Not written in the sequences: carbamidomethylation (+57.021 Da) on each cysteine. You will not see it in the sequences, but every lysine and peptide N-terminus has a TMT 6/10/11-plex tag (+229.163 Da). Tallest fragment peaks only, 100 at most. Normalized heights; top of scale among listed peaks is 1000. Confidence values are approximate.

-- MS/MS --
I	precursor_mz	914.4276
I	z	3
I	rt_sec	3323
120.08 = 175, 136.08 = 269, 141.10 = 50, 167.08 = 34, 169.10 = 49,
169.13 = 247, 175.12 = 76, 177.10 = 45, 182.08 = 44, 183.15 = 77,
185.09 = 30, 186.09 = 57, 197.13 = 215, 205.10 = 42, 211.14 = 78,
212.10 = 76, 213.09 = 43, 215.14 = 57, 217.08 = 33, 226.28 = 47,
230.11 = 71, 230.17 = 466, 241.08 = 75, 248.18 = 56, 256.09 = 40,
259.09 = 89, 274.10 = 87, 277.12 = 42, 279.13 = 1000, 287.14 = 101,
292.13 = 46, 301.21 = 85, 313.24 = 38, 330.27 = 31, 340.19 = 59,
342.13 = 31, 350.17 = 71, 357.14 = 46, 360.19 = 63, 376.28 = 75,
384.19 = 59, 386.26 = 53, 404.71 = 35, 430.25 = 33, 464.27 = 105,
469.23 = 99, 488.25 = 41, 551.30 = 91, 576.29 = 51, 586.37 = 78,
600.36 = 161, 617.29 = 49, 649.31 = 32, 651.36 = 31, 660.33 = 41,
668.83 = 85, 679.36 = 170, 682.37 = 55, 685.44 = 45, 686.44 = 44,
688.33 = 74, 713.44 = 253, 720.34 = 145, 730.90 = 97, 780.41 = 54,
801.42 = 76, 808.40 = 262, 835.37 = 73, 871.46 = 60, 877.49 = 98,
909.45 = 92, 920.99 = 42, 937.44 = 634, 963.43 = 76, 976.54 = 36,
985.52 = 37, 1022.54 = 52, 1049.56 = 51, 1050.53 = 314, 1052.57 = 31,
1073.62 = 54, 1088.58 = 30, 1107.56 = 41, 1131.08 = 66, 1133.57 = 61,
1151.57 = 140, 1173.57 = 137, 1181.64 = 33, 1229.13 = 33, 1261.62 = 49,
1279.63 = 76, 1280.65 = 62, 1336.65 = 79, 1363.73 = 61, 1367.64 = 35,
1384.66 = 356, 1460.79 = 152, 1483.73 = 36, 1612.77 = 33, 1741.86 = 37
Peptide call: AYSQEEITQGFEETGDTLYAPY (prob. 0.99)
PTMs: only the fixed ones | Calculated monoisotopic mass: 2740.2595 Da | Precursor mass error: +0.5 ppm | Precursor neutral mass: 2740.261 Da
Ion assignments: 182.08: y1 | 279.13: y2 | 350.17: y3 | 301.21: b1 | 464.27: b2 | 551.30: b3 | 679.36: b4 | 808.40: b5 | 937.44: b6 | 1050.53: b7 | 1151.57: b8 | 1279.63: b9 | 1336.65: b10 | 1483.73: b11 | 1612.77: b12 | 1133.57: b8-H2O | 1261.62: b9-H2O | 780.41: a5 | 909.45: a6 | 1022.54: a7 | 256.09: internal TGD-H2O | 274.10: internal TGD | 120.08: immonium F | 136.08: immonium Y | 230.17: cleaved tag

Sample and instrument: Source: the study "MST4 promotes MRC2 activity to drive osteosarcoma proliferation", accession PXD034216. Source organism: Homo sapiens. Sample details: strain: SaOS-2; material: osteosarcoma cells; tmt mix: MST4 overexpression and empty vector control, three replicates each. The digestion used trypsin. Fragment spectra were generated by HCD and measured on Orbitrap Fusion.